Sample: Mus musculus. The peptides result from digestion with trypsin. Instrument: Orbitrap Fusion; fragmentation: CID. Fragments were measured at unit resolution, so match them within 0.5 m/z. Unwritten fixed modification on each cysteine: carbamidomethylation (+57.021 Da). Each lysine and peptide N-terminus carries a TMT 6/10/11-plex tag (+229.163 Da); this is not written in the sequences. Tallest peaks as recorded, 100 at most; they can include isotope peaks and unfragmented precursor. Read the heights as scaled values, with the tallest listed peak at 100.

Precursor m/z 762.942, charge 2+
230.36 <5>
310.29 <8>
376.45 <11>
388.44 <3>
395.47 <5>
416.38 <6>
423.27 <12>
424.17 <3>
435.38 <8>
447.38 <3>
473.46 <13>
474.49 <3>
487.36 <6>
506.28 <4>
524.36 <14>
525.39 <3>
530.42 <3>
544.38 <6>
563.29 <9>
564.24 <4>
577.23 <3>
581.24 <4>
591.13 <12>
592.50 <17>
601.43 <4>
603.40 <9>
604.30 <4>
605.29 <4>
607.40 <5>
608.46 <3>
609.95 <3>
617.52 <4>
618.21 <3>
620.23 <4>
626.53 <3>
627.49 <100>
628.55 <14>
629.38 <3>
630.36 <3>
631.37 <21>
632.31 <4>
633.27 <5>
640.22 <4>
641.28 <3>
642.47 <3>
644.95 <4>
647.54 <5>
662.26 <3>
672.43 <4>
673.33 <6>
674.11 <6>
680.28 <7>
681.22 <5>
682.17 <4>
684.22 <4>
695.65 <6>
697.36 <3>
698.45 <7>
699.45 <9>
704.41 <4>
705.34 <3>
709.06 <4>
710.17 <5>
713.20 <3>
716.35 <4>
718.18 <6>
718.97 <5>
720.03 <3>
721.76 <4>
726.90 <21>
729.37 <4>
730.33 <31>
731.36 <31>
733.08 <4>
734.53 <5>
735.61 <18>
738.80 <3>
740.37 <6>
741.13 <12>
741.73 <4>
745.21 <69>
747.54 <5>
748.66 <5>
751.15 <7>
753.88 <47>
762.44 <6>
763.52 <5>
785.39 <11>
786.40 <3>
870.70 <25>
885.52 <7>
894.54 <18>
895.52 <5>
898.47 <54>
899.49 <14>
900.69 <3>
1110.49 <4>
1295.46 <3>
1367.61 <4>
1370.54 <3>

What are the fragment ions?
376.45,y1
473.46,y2
530.42,y3
627.49,y4
894.54,y7
416.38,b2
487.36,b3
544.38,b4
631.37,b5
785.39,b7
898.47,b8
603.40,a5
753.88,parent-H2O^2
474.49,y2 isotope
628.55,y4 isotope
632.31,b5 isotope
786.40,b7 isotope
895.52,y7 isotope
899.49,b8 isotope

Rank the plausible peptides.
GEAGSPGIPGPK
Estimated confidence: 0.99

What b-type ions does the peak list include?
b2, b3, b4, b5, b7 and b8.

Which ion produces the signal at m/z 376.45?
The peak at m/z 376.45 comes from y1, that is, the last residue (K), charge 1+.

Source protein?
Collagen alpha-1(III) chain (Col3a1, P08121), residues 449 to 460.

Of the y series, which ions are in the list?
y1, y2, y3, y4 and y7.